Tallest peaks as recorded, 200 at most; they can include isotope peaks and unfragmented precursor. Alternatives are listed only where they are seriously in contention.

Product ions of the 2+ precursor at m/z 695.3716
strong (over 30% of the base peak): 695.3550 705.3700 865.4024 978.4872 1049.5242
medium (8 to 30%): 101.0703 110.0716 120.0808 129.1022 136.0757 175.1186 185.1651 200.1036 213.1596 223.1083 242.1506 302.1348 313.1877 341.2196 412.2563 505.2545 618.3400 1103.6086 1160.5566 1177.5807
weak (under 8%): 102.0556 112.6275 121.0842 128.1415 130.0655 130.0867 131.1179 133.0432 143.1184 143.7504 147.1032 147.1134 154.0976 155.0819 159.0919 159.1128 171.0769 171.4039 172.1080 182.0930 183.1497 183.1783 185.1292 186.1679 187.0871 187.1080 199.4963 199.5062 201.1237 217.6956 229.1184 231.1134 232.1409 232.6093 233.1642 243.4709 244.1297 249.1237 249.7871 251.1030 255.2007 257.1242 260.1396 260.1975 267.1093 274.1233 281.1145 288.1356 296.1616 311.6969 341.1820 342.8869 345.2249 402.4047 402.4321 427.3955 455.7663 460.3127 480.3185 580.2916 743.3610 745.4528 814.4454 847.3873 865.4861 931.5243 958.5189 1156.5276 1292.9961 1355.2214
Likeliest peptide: VLQALC[+57.0215]SLC[+57.0215]LGR (secure, 99%)
PTMs: carbamidomethylation on C6 and carbamidomethylation on C9; Calculated mass: 1388.7268 Da; Explained intensity: 64%; Neutral mass: 1388.729 Da; Residues the ladder does not order: V1-L2
Interpreted peaks:
101.0703  immonium Q
133.0432  immonium C(cam)
172.1080  int(QA-CO)
175.1186  y1
185.1292  int(AL)
185.1651  a2
186.1679  a2 iso1
200.1036  int(QA)
201.1237  int(SL)
213.1596  b2
232.1409  y2
242.1506  int(LQ)
274.1233  int(LC[+57.0215])
313.1877  int(LQA)
341.2196  b3
345.2249  y3
412.2563  b4
505.2545  y4
580.2916  y10-H2O++
618.3400  y5
705.3700  y6
847.3873  y7-H2O
865.4024  y7
978.4872  y8
1049.5242  y9
1160.5566  y10-NH3
1177.5807  y10

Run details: Sample from Schistosoma mansoni. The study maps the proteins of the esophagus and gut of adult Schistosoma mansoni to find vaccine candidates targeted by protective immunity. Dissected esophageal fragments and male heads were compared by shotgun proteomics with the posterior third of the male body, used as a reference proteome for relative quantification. Sample details: material: esophageal fragment; time: adult, 45 days after mouse infection. Proteins were proteolysed with trypsin.